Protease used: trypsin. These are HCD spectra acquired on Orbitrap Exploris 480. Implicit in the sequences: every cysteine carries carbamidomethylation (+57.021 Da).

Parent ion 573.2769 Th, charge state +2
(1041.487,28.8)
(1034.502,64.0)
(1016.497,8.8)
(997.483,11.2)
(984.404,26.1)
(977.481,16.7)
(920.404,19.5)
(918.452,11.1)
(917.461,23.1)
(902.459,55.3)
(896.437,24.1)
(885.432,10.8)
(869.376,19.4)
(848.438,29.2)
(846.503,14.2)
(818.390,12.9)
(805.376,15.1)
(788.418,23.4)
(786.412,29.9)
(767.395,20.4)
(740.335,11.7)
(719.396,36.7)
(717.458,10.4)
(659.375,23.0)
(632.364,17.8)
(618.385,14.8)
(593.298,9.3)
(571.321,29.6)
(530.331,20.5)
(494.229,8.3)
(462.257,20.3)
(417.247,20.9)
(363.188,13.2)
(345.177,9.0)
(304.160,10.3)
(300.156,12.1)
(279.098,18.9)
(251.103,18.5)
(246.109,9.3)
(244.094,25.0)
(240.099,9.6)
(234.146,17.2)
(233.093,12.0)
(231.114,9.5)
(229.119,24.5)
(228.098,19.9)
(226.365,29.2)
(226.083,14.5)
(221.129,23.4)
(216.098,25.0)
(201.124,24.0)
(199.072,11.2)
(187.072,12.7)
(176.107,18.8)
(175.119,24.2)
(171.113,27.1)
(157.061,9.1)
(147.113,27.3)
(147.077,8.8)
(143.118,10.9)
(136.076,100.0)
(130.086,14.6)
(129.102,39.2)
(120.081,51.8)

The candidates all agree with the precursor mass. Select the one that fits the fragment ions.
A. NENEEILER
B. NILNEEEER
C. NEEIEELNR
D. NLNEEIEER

Answer: A, NENEEILER. Matched b and y fragment ions: 8 for A, 2 for B, 3 for C and 2 for D.

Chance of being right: 99%
Identified fragments: 175.119 = y1, 304.160 = y2, 417.247 = y3, 530.331 = y4, 659.375 = y5, 788.418 = y6, 902.459 = y7, 244.094 = b2, 885.432 = y7-NH3, 226.083 = b2-H2O, 216.098 = a2